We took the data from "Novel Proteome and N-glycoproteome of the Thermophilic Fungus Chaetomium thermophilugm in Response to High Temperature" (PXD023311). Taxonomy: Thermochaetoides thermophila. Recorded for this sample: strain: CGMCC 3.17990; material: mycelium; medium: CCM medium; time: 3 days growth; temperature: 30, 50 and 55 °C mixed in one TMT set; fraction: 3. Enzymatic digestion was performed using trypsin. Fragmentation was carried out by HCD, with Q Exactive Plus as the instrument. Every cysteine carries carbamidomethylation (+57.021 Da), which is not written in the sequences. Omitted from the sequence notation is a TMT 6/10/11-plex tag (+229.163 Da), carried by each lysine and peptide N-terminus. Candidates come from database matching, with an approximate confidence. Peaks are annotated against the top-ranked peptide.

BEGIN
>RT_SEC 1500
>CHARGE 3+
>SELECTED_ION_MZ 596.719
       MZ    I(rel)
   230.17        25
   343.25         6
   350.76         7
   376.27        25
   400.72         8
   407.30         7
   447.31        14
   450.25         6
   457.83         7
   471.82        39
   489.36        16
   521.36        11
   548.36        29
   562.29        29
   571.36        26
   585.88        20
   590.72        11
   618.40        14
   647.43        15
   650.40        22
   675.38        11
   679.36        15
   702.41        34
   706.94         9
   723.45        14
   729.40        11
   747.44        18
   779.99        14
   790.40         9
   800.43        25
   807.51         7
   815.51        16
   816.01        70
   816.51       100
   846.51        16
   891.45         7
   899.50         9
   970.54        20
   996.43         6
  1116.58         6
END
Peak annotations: 471.82 is b4^2, 376.27 is y1, 230.17 is tag ion, 650.40 is b7^2, 585.88 is b6^2, 747.44 is y4, 489.36 is y2, 846.51 is y5, 723.45 is y8^2, 618.40 is y3, 590.72 is prec-H2O^3, 521.36 is b5^2, 706.94 is b8^2, 350.76 is b2^2, 407.30 is b3^2, 343.25 is b1
Suggested sequence: IKLEVEELK
Confidence in the match: confident, 99%
Mods: only the fixed ones
Elemental formula: C74[13C]12H149N14[15N]3O22
Intensity explained: 35%
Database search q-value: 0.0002
Source protein: J domain-containing protein (CTHT_0047810, G0SAU4)
Location: 279-287
Probably co-isolated: VLEMPTTDLGASATR (3+), giving 562.29 is y6, 571.36 is b3, 675.38 is y7, 702.41 is b4, 790.40 is y8, 891.45 is y9, 1116.58 is b8